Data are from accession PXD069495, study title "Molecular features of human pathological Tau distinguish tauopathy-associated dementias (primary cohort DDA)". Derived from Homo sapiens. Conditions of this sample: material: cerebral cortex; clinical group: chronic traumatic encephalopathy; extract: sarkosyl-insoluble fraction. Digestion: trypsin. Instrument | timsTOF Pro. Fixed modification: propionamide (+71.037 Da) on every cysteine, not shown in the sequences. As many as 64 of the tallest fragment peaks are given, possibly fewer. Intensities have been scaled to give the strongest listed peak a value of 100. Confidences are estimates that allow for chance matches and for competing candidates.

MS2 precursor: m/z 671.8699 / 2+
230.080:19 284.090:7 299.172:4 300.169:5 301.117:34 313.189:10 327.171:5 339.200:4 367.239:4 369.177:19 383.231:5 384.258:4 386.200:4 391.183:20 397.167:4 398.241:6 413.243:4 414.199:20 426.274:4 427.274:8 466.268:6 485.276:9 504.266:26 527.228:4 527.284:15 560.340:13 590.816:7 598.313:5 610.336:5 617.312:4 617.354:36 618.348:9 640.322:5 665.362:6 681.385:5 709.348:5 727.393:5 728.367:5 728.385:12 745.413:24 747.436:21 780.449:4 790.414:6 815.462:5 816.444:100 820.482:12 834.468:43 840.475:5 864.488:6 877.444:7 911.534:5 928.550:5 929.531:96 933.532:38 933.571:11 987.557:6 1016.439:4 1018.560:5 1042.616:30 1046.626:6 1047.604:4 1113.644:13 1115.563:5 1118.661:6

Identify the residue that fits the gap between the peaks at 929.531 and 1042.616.
With a residue mass of 113.084, leucine or isoleucine (L/I) matches the gap of 113.085.

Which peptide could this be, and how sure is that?
  DNALLAQLIQ(+0.98)DK - secure

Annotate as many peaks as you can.
230.080,b2
284.090,b3-NH3
299.172,int(NAL)
301.117,b3
313.189,int(LAQ)
391.183,y3
397.167,b4-NH3
414.199,b4
426.274,int(LLAQ)
504.266,y4
527.284,b5
598.313,b6
617.354,y5
709.348,b7-NH3
727.393,y6-H2O
728.385,y6-NH3
745.413,y6
816.444,y7
911.534,y8-H2O
929.531,y8
1042.616,y9
1113.644,y10

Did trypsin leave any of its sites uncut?
The peptide contains none.

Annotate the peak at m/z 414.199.
m/z 414.199: b4, the first 4 residues (DNAL), charge 1+.

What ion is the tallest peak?
What appears at m/z 816.444 is y7, namely the last 7 residues (AQLIQDK), charge 1+.